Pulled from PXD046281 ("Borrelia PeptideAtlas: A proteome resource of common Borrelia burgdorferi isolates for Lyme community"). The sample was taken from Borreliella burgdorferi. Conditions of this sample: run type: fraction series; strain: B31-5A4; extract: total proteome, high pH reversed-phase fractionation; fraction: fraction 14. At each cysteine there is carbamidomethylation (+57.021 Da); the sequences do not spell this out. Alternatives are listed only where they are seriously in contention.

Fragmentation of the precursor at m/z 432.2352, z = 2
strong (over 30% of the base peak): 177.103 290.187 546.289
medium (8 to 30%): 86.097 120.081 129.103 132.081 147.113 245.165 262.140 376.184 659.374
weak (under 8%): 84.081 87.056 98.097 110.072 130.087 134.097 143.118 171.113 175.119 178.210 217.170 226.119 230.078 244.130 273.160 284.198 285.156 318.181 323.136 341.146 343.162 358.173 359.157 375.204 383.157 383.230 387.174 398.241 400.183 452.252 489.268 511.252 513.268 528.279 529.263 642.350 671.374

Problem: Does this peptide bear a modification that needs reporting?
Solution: Yes, the peptide has acetylation on the N-terminus and deamidation on N6.

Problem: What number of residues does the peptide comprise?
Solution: Number of residues: 7.

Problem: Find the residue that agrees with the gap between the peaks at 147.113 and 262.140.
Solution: The two peaks differ by 115.027; this matches asparagine (N) with deamidation, residue mass 115.027.

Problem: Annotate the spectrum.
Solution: 84.081 immonium K-17, 86.097 immonium L/I, 87.056 immonium N, 120.081 immonium F, 129.103 y(1)-18, 130.087 y(1)-17, 147.113 y(1), 244.130 y(2)-18, 262.140 y(2), 285.156 internal NGL, 290.187 a(2), 318.181 b(2), 400.183 internal NGLN(deam), 529.263 y(5)-17, 546.289 y(5)

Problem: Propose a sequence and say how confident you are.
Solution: (ac)-FKNGLN(deam)K, probability 95%

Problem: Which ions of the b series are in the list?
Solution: b2.

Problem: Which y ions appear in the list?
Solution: y1, y2 and y5.